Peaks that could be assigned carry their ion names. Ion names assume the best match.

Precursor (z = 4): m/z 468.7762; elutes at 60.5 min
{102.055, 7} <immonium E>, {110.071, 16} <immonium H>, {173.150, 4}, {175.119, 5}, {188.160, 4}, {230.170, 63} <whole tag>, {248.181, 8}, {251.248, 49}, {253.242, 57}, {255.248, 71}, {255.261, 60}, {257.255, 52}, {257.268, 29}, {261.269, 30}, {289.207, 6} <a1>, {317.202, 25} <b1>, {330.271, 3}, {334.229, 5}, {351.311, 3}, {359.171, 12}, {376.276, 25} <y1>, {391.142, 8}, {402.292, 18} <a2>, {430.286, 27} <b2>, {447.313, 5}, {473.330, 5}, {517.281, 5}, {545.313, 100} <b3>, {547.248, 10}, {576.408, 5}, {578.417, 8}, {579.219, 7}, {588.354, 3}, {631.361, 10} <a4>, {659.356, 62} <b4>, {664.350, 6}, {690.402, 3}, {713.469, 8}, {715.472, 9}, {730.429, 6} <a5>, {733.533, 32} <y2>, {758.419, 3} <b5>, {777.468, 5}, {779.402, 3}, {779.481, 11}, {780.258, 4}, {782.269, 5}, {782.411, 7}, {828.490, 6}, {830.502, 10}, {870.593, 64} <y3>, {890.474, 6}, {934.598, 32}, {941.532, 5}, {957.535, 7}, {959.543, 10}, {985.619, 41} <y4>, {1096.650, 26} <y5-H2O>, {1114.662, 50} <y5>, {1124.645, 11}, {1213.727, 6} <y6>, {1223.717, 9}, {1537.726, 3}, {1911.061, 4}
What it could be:
#1 (tmt)-SIDNVEDHK(tmt)K(tmt) | 99%
Error: +1.9 ppm | Protein: Peroxiredoxin-6 (A0A3Q2E494) | Protein positions: 71-80 | Protein's organism: Cyprinodon variegatus | Measured neutral mass: 1871.076 Da | Stretches of unproven order: none

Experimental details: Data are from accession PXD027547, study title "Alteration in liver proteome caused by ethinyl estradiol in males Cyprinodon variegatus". The sample material stems from Cyprinodon variegatus. Sample conditions: run type: fraction series; material: liver; sex: male; TMT mix: 5 ethinyl estradiol 100 ng/L pools and 5 solvent control (DMSO) pools; time: 7 days exposure. The enzyme used for digestion was trypsin. The instrument used was LTQ Orbitrap Elite.